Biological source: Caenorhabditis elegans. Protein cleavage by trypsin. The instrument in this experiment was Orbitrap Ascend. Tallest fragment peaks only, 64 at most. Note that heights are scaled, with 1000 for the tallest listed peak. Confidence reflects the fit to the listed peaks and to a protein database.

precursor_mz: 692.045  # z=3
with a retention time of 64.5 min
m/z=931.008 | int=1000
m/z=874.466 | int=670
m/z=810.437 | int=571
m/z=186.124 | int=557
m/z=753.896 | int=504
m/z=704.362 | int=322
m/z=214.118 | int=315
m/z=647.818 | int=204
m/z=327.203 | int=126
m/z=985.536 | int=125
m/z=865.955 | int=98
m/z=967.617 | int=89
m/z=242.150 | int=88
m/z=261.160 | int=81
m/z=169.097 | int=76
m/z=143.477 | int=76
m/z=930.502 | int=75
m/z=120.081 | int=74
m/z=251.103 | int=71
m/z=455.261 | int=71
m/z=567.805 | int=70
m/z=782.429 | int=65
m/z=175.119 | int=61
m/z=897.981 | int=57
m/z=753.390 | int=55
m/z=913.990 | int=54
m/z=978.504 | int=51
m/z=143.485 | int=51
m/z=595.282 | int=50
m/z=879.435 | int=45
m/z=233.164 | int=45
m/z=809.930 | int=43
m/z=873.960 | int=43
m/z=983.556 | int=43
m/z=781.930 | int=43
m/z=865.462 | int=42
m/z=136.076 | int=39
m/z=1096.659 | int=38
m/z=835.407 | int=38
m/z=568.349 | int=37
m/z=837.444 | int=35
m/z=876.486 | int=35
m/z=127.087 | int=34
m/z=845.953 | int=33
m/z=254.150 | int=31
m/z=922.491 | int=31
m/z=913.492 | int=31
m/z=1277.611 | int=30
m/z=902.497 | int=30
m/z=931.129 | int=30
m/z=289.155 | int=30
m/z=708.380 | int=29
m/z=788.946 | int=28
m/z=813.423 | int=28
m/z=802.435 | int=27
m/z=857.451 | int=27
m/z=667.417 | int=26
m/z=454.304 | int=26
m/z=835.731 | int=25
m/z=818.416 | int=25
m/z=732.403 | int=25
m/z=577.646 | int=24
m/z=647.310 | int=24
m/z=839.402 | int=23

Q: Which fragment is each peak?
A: [(136.076, "imm. Y"), (175.119, "y1"), (186.124, "a2"), (214.118, "b2"), (242.150, "int(LQ)"), (327.203, "b3"), (454.304, "int(VLQL)"), (455.261, "b4"), (567.805, "y10 2+"), (568.349, "b5"), (595.282, "y5"), (647.818, "y11 2+"), (667.417, "b6"), (704.362, "y12 2+"), (753.896, "y13 2+"), (810.437, "y14 2+"), (865.462, "y15-H2O 2+"), (865.955, "y15-NH3 2+"), (874.466, "y15 2+"), (879.435, "y8"), (922.491, "y16-NH3 2+"), (931.008, "y16 2+"), (978.504, "y9"), (1277.611, "y11-NH3")]

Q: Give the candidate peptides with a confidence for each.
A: NVLQLVIC(cam)RVGNLYAGER
How sure: firm, 99%

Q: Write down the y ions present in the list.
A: y1, y5, y8, y9, y10, y11, y12, y13, y14, y15 and y16.